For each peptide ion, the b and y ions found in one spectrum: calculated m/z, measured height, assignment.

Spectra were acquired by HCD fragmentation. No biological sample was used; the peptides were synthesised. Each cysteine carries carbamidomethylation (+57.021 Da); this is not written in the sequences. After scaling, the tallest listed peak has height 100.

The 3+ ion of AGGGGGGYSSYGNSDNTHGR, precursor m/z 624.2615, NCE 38
[129.066,35] = b2
[175.119,14] = y1
[185.103,4] = y3++
[186.087,14] = b3
[232.140,46] = y2
[235.627,3] = y4++
[243.109,9] = b4
[300.130,6] = b5
[357.152,5] = b6
[369.199,46] = y3
[393.678,8] = y7++
[414.173,3] = b7
[450.700,7] = y8++
[470.247,20] = y4
[479.210,27] = y9++
[560.742,23] = y10++
[577.237,4] = b8
[584.290,50] = y5
[604.258,18] = y11++
[647.774,31] = y12++
[699.317,28] = y6
[729.306,10] = y13++
[757.816,6] = y14++
[786.349,52] = y7
[900.392,28] = y8
[957.413,100] = y9
[1120.477,33] = y10
[1207.509,27] = y11
[1294.541,25] = y12
[1457.604,3] = y13

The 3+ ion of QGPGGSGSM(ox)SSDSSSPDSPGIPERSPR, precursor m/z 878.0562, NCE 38
[175.119,6] = y1
[186.087,4] = b2
[258.156,5] = y4++
[272.172,8] = y2
[283.140,3] = b3
[340.162,1] = b4
[359.204,7] = y3
[371.204,13] = y6++
[397.183,1] = b5
[427.746,1] = y7++
[456.257,2] = y8++
[484.215,1] = b6
[504.783,19] = y9++
[515.305,7] = y4
[541.237,1] = b7
[548.299,100] = y10++
[605.812,1] = y11++
[644.347,1] = y5
[654.339,12] = y12++
[697.855,7] = y13++
[741.400,12] = y6
[784.887,32] = y15++
[842.400,6] = y16++
[885.916,8] = y17++
[911.506,1] = y8
[929.432,11] = y18++
[1002.950,1] = y19++
[1008.559,3] = y9
[1074.977,1] = y21++
[1095.591,10] = y10
[1118.493,1] = y22++
[1147.004,1] = y23++
[1175.514,1] = y24++
[1224.041,1] = y25++
[1568.766,1] = y15

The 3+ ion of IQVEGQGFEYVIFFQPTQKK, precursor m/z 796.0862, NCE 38
[147.113,13] = y1
[242.150,92] = b2
[275.208,14] = y2
[341.218,16] = b3
[403.266,8] = y3
[504.314,7] = y4
[601.367,100] = y5
[729.425,5] = y6
[876.494,28] = y7
[988.473,8] = b9
[1023.562,33] = y8
[1136.646,30] = y9
[1235.715,14] = y10
[1398.778,8] = y11
[1527.821,7] = y12

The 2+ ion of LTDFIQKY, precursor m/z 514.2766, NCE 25
[182.081,14] = y1
[215.139,45] = b2
[310.176,23] = y2
[330.166,12] = b3
[349.697,1] = y5++
[407.211,1] = y6++
[423.740,2] = b7++
[438.235,15] = y3
[457.735,4] = y7++
[477.234,12] = b4
[551.319,17] = y4
[590.318,7] = b5
[698.387,23] = y5
[718.377,7] = b6
[813.414,100] = y6
[846.472,5] = b7
[914.462,54] = y7

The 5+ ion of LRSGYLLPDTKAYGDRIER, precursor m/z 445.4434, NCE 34
[175.119,86] = y1
[270.192,6] = b2
[287.177,27] = y4++
[289.158,3] = b5++
[304.162,2] = y2
[327.170,3] = y8+++
[344.690,4] = y5++
[345.700,2] = b6++
[357.224,5] = b3
[369.868,6] = y9+++
[373.201,12] = y6++
[402.242,3] = b7++
[403.551,16] = y10+++
[414.246,20] = b4
[417.246,9] = y3
[441.893,16] = y11+++
[454.733,25] = y7++
[474.244,100] = y12+++
[490.251,81] = y8++
[511.939,4] = y13+++
[554.299,36] = y9++
[573.347,8] = y4
[577.309,78] = b5
[604.823,83] = y10++
[662.336,55] = y11++
[690.393,75] = b6
[710.863,23] = y12++
[803.477,5] = b7

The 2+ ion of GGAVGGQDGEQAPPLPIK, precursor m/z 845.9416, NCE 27
[147.113,8] = y1
[186.087,21] = b3
[260.197,2] = y2
[285.156,14] = b4
[342.177,8] = b5
[357.250,60] = y3
[399.199,4] = b6
[470.334,2] = y4
[527.257,4] = b7
[567.386,8] = y5
[642.284,5] = b8
[646.846,2] = y12++
[664.439,100] = y6
[675.357,3] = y13++
[699.306,1] = b9
[703.867,6] = y14++
[735.476,19] = y7
[753.402,10] = y15++
[788.920,2] = y16++
[817.431,1] = y17++
[863.535,10] = y8
[956.407,4] = b11
[1027.444,24] = b12
[1049.599,19] = y10
[1124.497,2] = b13
[1164.626,20] = y11
[1292.684,6] = y12
[1334.634,11] = b15
[1349.706,14] = y13
[1406.727,39] = y14
[1505.796,1] = y15
[1544.770,1] = b17

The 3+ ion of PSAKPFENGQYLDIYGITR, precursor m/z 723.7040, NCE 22
[175.119,6] = y1
[185.092,4] = b2
[256.129,4] = b3
[276.167,10] = y2
[361.713,3] = y6++
[384.224,13] = b4
[389.251,3] = y3
[436.219,4] = b8++
[446.272,39] = y4
[464.730,3] = b9++
[475.769,3] = y8++
[528.759,48] = b10++
[557.301,16] = y9++
[609.336,66] = y5
[610.291,55] = b11++
[621.330,10] = y10++
[628.345,4] = b6
[649.841,4] = y11++
[666.833,30] = b12++
[706.862,5] = y12++
[722.420,30] = y6
[757.388,19] = b7
[780.888,25] = b14++
[837.446,79] = y7
[862.420,13] = b15++
[871.431,5] = b8
[893.444,9] = y15++
[928.452,8] = b9
[950.531,60] = y8
[993.010,100] = y17++
[1036.526,6] = y18++
[1056.511,15] = b10
[1113.594,27] = y9
[1219.574,6] = b11

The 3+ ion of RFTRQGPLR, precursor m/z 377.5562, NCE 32
[175.119,100] = y1
[193.132,14] = y3++
[281.166,21] = b4++
[288.203,16] = y2
[304.177,20] = b2
[345.196,4] = b5++
[363.722,4] = y6++
[373.706,70] = b6++
[385.256,36] = y3
[405.224,22] = b3
[414.246,25] = y7++
[442.277,63] = y4
[478.775,18] = b8++
[487.780,82] = y8++
[561.326,15] = b4
[570.336,28] = y5